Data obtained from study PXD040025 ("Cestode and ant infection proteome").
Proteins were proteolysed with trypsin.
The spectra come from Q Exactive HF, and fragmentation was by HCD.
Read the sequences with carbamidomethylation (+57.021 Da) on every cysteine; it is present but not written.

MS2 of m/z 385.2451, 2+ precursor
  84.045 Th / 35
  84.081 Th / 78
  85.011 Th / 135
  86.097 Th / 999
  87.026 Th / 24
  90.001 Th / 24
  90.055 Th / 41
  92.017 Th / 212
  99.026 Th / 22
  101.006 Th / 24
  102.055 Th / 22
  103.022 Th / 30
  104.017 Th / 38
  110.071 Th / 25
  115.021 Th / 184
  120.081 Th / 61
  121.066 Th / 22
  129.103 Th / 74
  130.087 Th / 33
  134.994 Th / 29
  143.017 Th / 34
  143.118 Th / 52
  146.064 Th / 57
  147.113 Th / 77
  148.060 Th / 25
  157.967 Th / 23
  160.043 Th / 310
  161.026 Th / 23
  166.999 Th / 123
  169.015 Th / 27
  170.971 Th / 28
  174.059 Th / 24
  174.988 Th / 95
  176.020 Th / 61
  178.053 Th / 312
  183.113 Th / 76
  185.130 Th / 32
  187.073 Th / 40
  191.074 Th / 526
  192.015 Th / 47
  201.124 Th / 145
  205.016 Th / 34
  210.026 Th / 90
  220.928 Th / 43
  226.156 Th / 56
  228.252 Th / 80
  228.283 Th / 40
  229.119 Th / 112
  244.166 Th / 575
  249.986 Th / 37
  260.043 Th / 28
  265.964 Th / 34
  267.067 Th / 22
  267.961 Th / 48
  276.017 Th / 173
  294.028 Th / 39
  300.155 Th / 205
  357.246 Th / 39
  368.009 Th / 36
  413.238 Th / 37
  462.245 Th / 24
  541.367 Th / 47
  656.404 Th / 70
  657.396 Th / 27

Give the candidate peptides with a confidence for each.
1. LDALIPK, confident

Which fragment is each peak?
84.081 is immonium K-NH3; 86.097 is immonium L/I; 129.103 is y1-H2O; 130.087 is y1-NH3; 147.113 is y1; 201.124 is a2; 226.156 is y2-H2O; 229.119 is b2; 244.166 is y2; 300.155 is b3; 357.246 is y3; 413.238 is b4; 541.367 is y5; 656.404 is y6

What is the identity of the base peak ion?
The signal at m/z 86.097 is annotated immonium L/I: the immonium ion of leucine or isoleucine.